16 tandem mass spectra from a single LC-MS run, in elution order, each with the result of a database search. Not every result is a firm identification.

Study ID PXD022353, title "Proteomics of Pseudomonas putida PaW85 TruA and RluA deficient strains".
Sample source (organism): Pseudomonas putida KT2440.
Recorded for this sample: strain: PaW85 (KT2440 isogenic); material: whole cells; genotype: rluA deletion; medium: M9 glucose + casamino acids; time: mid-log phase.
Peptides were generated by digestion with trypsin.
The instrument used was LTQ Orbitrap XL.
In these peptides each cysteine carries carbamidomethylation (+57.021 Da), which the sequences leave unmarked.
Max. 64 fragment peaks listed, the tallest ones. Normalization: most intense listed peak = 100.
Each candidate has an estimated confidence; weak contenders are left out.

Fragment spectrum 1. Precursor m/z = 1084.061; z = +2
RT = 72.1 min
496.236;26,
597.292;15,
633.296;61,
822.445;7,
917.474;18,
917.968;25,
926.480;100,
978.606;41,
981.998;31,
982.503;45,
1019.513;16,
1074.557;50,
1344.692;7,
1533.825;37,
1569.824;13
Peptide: KADGPQPKPTDVVTVHYEGK picked at isotope +1
Confidence in the match: 0.90
Theoretical neutral mass: 2165.1117 Da; Taxon: Pseudomonas putida
Ions assigned:
ion	m/z
y4	496.236
b6	597.292
y5	633.296
b8	822.445
b17²⁺	917.474
y17-NH3²⁺	917.968
y17²⁺	926.480
b18²⁺	981.998
b18²⁺ 13C	982.503
y19²⁺	1019.513
p-H2O²⁺	1074.557
y12	1344.692
b15	1533.825
y14	1569.824

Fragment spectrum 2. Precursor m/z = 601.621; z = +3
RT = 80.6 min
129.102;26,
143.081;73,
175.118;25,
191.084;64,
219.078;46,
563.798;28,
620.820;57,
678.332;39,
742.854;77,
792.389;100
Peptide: SMVEDNPQQVDRIDR picked at isotope +1
Confidence in the match: 0.80
Alternatives: AM(ox)VEDNPQQVDRIDR picked at isotope +1 (confidence 0.10)
The fragments do not clearly separate these candidates.
Ions assigned (best match):
ion	m/z
y1	175.118
a2	191.084
b2	219.078
y9²⁺	563.798
y10²⁺	620.820
y11²⁺	678.332
y12²⁺	742.854
y13²⁺	792.389

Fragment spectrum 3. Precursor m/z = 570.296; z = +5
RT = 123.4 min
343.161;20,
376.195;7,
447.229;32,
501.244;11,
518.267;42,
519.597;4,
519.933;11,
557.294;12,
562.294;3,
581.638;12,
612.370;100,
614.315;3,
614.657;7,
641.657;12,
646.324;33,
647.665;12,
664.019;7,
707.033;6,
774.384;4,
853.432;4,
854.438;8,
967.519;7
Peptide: REDRPTSSKPSAPFITSTLQQAASNR picked at isotope +2
Confidence in the match: 0.90
Theoretical neutral mass: 2844.4478 Da; Taxon: Pseudomonas putida
Ions assigned:
ion	m/z
y3	376.195
y4	447.229
y5-NH3	501.244
y5	518.267
b14³⁺	519.597
b14³⁺ 13C	519.933
b15³⁺	557.294
y6	646.324
y7	774.384

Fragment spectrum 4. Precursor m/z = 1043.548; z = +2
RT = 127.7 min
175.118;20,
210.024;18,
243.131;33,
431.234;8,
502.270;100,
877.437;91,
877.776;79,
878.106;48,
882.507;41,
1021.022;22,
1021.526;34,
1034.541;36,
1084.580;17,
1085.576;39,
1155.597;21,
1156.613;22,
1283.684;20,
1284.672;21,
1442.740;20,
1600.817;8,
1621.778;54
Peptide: LEIEGTSAQASDGPLIAQQR picked at isotope +2
Confidence in the match: 0.90
Theoretical neutral mass: 2083.0546 Da; Taxon: Pseudomonas putida
Ions assigned:
ion	m/z
y1	175.118
b2	243.131
y3	431.234
y4	502.270
y8	882.507
y10	1084.580
y10 13C	1085.576
y11	1155.597
y12	1283.684

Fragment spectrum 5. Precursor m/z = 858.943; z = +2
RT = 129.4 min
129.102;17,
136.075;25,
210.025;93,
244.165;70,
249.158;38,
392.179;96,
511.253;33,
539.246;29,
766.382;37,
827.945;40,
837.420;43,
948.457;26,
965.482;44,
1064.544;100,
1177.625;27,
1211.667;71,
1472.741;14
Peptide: LYDFIVQAHEQQPK picked at isotope +1
Confidence in the match: 0.99
Theoretical neutral mass: 1714.8679 Da; Taxon: Pseudomonas putida
Ions assigned:
ion	m/z
y1-H2O	129.102
immonium Y	136.075
y2	244.165
a2	249.158
b3	392.179
a4	511.253
b4	539.246
y6	766.382
y7	837.420
y8-NH3	948.457
y8	965.482
y9	1064.544
y10	1177.625

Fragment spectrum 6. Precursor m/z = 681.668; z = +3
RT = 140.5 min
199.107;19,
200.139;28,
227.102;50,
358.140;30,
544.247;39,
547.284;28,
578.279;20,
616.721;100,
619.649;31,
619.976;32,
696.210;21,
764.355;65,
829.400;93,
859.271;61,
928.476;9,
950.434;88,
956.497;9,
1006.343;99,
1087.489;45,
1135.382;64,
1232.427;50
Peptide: ADAKGSVEVVHWWTSGGEK
Confidence in the match: 0.90
Theoretical neutral mass: 2041.9858 Da; Taxon: Pseudomonas putida
Ions assigned:
ion	m/z
y9²⁺	544.247
b11²⁺	547.284
y6	578.279
y17³⁺	619.649
y7	764.355
y15²⁺	829.400
y8	950.434
b10	956.497
y9	1087.489

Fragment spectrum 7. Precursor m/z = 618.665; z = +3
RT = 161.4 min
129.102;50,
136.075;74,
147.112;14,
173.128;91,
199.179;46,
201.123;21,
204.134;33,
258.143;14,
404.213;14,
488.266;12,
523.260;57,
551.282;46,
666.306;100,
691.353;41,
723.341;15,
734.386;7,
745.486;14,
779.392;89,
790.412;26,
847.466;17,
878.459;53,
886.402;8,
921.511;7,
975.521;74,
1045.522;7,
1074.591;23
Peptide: LIEHPGSLQVIDFAEGK picked at isotope +1
Confidence in the match: 0.99
Theoretical neutral mass: 1851.9731 Da; Taxon: Pseudomonas putida
Ions assigned:
ion	m/z
y1-H2O	129.102
y1	147.112
SL-CO internal	173.128
a2	199.179
SL internal	201.123
y2	204.134
GSL internal	258.143
y4	404.213
b9²⁺	488.266
y5	551.282
y6	666.306
b7	734.386
y7	779.392
b8	847.466
y8	878.459
b9	975.521
b10	1074.591

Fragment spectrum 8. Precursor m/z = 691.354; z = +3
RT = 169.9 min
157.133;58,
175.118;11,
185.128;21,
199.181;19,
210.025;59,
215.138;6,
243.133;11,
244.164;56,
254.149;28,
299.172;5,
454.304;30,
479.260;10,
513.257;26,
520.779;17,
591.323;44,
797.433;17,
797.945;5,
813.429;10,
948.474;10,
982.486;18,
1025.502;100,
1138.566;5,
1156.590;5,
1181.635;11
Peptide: AISVGFTLEQPDCQAPLPK picked at isotope +1
Confidence in the match: 0.90
Theoretical neutral mass: 2070.0456 Da; Taxon: Pseudomonas putida
Ions assigned:
ion	m/z
a2	157.133
b2	185.128
TL internal	215.138
LE internal	243.133
y2	244.164
b3-H2O	254.149
y4	454.304
y9²⁺	513.257
y7	813.429
y9	1025.502

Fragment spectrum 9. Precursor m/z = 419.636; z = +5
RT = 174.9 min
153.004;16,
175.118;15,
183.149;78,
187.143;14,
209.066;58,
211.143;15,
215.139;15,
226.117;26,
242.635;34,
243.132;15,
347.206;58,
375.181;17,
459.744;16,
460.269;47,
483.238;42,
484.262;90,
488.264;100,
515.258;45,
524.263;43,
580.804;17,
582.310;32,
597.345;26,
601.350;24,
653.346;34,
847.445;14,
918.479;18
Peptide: RSMILPQMVGLTIAVHNGR picked at isotope +1
Confidence in the match: 0.90
Theoretical neutral mass: 2092.1398 Da; Taxon: Pseudomonas putida
Ions assigned:
ion	m/z
y1	175.118
b3	375.181
a4	460.269
y4	483.238
b4	488.264
y5	582.310
b5	601.350
y6	653.346

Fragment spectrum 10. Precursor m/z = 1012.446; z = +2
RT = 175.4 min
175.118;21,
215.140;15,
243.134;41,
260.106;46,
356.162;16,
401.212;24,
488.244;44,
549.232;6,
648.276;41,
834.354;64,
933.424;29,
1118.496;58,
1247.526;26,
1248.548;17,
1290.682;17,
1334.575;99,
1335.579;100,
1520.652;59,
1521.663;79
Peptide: ELMQWSEGQVWCSPER picked at isotope +2
Confidence in the match: 0.99
Theoretical neutral mass: 2020.8771 Da; Taxon: Pseudomonas putida
Ions assigned:
ion	m/z
y1	175.118
a2	215.140
b2	243.134
MQ internal	260.106
b3-H2O	356.162
y3	401.212
y4	488.244
y5	648.276
y6	834.354
y7	933.424
y9	1118.496
y11	1334.575
y11 13C	1335.579
y12	1520.652
y12 13C	1521.663

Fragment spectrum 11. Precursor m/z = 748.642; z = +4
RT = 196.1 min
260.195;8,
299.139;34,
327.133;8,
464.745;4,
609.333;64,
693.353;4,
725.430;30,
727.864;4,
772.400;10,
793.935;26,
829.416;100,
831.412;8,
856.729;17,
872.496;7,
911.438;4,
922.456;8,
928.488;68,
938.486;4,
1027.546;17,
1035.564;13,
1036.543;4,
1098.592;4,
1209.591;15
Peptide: IGTAEVESALVLHDSVAEAAVVGYPHDLK picked at isotope +1
Confidence in the match: 0.90
Theoretical neutral mass: 2989.5397 Da; Taxon: Pseudomonas putida
Ions assigned:
ion	m/z
y2	260.195
y8²⁺	464.745
y5	609.333
y6	772.400
y7	829.416
y8	928.488
y9	1027.546
y10	1098.592

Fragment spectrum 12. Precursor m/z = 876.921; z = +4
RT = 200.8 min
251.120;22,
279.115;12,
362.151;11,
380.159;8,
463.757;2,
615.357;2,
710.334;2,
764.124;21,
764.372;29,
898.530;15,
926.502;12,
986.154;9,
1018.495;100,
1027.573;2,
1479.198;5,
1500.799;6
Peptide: FMTAPPQTYYEMLEERLPGHGEPVDQLQAR picked at isotope +1
Confidence in the match: 0.45
Alternatives: FMTAPPQTYYEMLEERLPGHGEPVDELQAR (confidence 0.05); FMTAPPQ(deam)TYYEMLEERLPGHGEPVDQLQAR (confidence 0.05)
Ions assigned (best match):
ion	m/z
a2	251.120
b2	279.115
b3-H2O	362.151
b3	380.159
y8²⁺	463.757
y5	615.357
y8	926.502
y25³⁺	986.154
y26³⁺	1018.495

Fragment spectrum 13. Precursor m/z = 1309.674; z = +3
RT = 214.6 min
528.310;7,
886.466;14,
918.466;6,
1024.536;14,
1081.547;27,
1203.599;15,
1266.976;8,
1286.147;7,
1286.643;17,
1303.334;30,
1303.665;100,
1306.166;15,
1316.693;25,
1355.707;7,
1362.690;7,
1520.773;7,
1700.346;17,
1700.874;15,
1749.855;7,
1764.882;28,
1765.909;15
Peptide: KGSGVVTAADIQLDHDVEIVNPDHVIANLASNGALNMK picked at isotope +1
Confidence in the match: 0.55
Ions assigned:
ion	m/z
b6	528.310
b10	886.466
b18²⁺	918.466
b20²⁺	1024.536
b21²⁺	1081.547
y12	1203.599
y24²⁺	1286.147
y24²⁺ 13C	1286.643
p-H2O³⁺	1303.334
p-NH3³⁺	1303.665
y13	1316.693
b14	1355.707
y28²⁺	1520.773
y17	1764.882

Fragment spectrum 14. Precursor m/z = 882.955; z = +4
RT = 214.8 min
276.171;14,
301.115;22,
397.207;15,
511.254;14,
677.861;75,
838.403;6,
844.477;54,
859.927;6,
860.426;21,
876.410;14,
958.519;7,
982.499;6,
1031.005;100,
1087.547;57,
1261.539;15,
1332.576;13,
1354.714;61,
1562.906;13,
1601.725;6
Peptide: AIFKPIYDQLDHNYLNDIPGLENPTSEVIAK picked at isotope +1
Confidence in the match: 0.30
Alternatives: AVFKPIYEQLDHNYLNDIPGLENPTSEVIAK picked at isotope +1 (confidence 0.25)
The fragments do not clearly separate these candidates.
Ions assigned (best match):
ion	m/z
FK internal	276.171
PGLE internal	397.207
y13²⁺	677.861
y8	844.477
b14²⁺	859.927
b14²⁺ 13C	860.426
y9	958.519
b17²⁺	1031.005
y10	1087.547
y13	1354.714

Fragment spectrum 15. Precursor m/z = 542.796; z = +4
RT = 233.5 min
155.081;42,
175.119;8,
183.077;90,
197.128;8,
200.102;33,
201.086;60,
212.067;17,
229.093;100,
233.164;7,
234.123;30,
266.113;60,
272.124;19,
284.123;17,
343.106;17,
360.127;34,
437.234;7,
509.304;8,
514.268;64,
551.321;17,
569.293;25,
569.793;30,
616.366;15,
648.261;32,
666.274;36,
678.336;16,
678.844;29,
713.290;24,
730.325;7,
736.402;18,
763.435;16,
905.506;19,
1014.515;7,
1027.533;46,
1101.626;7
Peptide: LLMLDLLAEQPGHGYDLIR picked at isotope +1
Confidence in the match: 0.90
Theoretical neutral mass: 2166.1507 Da; Taxon: Pseudomonas putida
Ions assigned:
ion	m/z
y1	175.119
y7²⁺	437.234
y9²⁺	514.268
y10-H2O²⁺	569.293
y10-NH3²⁺	569.793
y12²⁺	678.336
y12²⁺ 13C	678.844
y6	736.402
y9	1027.533

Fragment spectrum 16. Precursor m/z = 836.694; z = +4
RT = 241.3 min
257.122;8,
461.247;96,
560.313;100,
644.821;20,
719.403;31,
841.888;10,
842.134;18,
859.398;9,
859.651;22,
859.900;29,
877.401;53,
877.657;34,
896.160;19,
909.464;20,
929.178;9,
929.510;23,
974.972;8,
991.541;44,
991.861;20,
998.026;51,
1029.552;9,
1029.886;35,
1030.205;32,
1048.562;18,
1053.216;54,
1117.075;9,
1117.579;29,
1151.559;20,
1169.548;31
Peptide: GQADWVNLLLHTPESDELQHLKVPTNFLK picked at isotope +1
Confidence in the match: 0.85
Theoretical neutral mass: 3341.7408 Da; Taxon: Pseudomonas putida
Ions assigned:
ion	m/z
b3	257.122
y6	719.403
y23³⁺	896.160
y24³⁺	929.178
y24³⁺ 13C	929.510
y17²⁺	998.026
y26³⁺	1029.552
y26³⁺ 13C	1029.886
y18²⁺	1048.562
y27³⁺	1053.216
y19²⁺	1117.075
y19²⁺ 13C	1117.579